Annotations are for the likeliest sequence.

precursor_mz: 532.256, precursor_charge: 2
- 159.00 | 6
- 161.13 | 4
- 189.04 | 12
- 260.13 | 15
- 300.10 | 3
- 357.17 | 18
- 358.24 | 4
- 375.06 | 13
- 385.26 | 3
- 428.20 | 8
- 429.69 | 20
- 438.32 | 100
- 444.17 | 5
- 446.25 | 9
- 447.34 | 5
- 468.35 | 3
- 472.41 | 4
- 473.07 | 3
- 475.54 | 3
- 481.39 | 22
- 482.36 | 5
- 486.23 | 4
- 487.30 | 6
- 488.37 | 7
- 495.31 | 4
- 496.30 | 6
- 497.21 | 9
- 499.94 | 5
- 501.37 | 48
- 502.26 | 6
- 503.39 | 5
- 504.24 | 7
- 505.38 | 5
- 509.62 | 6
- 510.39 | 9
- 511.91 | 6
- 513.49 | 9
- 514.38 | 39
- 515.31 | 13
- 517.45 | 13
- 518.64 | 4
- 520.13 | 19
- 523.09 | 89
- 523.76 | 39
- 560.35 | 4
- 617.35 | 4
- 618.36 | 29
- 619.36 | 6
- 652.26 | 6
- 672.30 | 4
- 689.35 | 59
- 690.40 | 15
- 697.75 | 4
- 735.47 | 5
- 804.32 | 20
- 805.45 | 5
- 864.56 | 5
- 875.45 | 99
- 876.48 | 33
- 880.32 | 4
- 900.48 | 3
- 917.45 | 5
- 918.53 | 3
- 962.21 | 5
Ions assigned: 260.13 y2 +LK, 504.24 y4 +ED, 618.36 y5 +N, 689.35 y6 +A, 875.45 y7 +W, 438.32 y7++, 189.04 b2 +TS, 446.25 b4 +WA, 560.35 b5 +N, 804.32 b7 +ED, 917.45 b8 +L, 486.23 y4-H2O, 487.30 y4-NH3, 428.20 b4-H2O, 900.48 b8-NH3, 161.13 a2, 357.17 b3-H2O or y3-H2O, 375.06 b3 or y3, 523.09 parent-H2O++, 159.00 immonium W, 619.36 y5 isotope, 690.40 y6 isotope, 805.45 b7 isotope, 876.48 y7 isotope, 918.53 b8 isotope
Putative peptide: TSWANEDLK (confidence 0.99)
Mods: none
Elemental formula: C46H70N12O17
Theoretical neutral mass: 1062.4982 Da
Explained intensity: 61%
Cleavages seen: 6 of 8
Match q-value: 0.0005
Order not fixed by the main ion series: T1-S2, E6-D7

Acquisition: Recorded for this sample: run type: fraction series; organism: Methanosaeta and Candidatus Velamenicoccus archaeovorus (enrichment culture); material: cells; medium: methanogenic medium with limonene as carbon source; fraction: gel slice 02. The sample was digested using trypsin. The peptide ions were fragmented by CID; the mass spectrometer was LTQ Orbitrap Velos. Fragment tolerance: 0.5 m/z.